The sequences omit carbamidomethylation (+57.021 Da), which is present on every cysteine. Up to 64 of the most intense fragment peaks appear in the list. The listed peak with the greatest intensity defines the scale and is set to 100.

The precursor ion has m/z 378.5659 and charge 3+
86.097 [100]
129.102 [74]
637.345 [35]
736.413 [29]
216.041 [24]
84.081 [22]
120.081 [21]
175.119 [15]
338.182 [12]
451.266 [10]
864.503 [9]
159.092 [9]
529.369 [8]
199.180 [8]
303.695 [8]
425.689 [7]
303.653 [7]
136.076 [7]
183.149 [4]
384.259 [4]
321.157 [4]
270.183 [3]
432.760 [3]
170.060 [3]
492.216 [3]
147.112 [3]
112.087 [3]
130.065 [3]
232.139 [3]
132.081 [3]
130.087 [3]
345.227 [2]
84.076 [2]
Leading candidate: LGVKVWIYR
Conf.: 0.99
Mods: none | Elemental formula: C56H88N14O11 | Monoisotopic mass: 1132.6757 Da | Precursor error: +0.2 ppm | Intensity explained: 59% | Taxon: Streptococcus mutans | Observed mass: 1132.676 Da
Identified fragments:
86.097,imm. L/I
637.345,y4
736.413,y5
84.081,imm. K-NH3
175.119,y1
338.182,y2
451.266,y3
864.503,y6
159.092,imm. W
136.076,imm. Y
384.259,internal GVKV
321.157,y2-NH3
270.183,b3
432.760,y6 2+
112.087,imm. R-NH3

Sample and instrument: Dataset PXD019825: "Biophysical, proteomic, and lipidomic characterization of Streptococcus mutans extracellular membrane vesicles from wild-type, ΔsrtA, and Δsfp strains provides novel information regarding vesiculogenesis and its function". Species of origin: Streptococcus mutans serotype C. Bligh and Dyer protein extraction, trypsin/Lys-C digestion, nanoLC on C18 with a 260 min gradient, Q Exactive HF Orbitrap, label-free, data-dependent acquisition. The enzyme used for digestion was trypsin. Instrument used: Q Exactive HF.